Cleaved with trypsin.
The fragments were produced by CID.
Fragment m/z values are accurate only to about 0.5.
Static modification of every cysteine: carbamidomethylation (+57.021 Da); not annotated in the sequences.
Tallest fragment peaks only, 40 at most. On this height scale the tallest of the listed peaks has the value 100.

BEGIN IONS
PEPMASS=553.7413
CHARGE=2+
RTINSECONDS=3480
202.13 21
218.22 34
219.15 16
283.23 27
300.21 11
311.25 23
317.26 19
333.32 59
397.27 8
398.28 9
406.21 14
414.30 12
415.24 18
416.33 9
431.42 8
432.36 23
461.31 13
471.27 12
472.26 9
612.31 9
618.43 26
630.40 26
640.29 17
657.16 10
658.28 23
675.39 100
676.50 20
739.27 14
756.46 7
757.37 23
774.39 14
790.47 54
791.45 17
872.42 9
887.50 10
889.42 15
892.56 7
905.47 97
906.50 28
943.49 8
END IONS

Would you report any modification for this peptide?
Nope.

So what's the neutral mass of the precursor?
It comes to 1105.468 Da, via (m/z − 1.00728) × 2.

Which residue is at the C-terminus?
K, lysine.

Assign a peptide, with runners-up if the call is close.
SNDDGWVDAK (very strong, 99%)

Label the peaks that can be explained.
218.22 -> y2, 333.32 -> y3, 432.36 -> y4, 618.43 -> y5, 675.39 -> y6, 790.47 -> y7, 905.47 -> y8, 202.13 -> b2, 317.26 -> b3, 774.39 -> b7, 889.42 -> b8, 887.50 -> y8-H2O, 300.21 -> b3-NH3, 415.24 -> b4-NH3, 471.27 -> b5-H2O, 658.28 -> b6-NH3, 756.46 -> b7-H2O, 757.37 -> b7-NH3, 872.42 -> b8-NH3, 943.49 -> b9-NH3, 414.30 -> y4-H2O or b4-H2O, 676.50 -> y6 isotope, 791.45 -> y7 isotope, 906.50 -> y8 isotope

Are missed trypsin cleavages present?
Count: 0.

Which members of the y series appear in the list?
y2, y3, y4, y5, y6, y7 and y8.